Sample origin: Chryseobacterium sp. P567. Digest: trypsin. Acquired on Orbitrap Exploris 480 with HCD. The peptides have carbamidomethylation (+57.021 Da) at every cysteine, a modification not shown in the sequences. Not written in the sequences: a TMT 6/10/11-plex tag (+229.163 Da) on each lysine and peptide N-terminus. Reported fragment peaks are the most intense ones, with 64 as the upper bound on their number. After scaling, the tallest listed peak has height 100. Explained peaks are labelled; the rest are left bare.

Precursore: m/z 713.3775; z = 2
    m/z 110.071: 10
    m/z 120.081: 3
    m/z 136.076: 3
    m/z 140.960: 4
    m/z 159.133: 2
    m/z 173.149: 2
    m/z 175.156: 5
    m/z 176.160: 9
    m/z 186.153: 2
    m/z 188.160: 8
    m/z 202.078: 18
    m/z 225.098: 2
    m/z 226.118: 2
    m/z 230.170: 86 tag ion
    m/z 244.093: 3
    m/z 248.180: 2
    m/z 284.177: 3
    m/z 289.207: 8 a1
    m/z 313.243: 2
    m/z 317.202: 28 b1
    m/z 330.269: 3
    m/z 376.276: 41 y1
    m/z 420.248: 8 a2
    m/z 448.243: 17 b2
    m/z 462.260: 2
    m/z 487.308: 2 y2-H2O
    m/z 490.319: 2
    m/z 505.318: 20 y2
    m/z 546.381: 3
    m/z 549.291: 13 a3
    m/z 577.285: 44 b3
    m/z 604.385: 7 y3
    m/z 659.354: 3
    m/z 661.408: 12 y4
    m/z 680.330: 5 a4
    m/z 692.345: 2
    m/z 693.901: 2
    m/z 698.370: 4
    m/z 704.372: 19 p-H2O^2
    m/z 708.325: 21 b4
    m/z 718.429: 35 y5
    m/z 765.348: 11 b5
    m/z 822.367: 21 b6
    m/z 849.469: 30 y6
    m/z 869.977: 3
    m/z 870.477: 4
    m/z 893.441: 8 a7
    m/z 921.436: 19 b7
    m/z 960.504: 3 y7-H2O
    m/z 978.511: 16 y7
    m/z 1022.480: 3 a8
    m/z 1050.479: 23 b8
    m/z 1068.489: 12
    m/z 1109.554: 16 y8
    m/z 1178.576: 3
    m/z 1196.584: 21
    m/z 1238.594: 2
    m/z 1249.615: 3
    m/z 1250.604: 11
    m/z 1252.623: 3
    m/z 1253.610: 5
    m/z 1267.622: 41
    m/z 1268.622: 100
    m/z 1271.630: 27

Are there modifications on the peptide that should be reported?
No, none to report.

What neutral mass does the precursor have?
Evaluating 2 × (m/z − 1.00728) gives 1424.740 Da.

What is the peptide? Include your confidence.
SMEMGGVEK (prob. 0.99)

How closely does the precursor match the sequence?
Calc. m/z 713.3777, error -0.3 ppm.

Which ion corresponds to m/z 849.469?
m/z 849.469 = y6; the last 6 residues (MGGVEK), charge 1+.

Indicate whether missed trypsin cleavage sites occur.
Missed cleavages: none.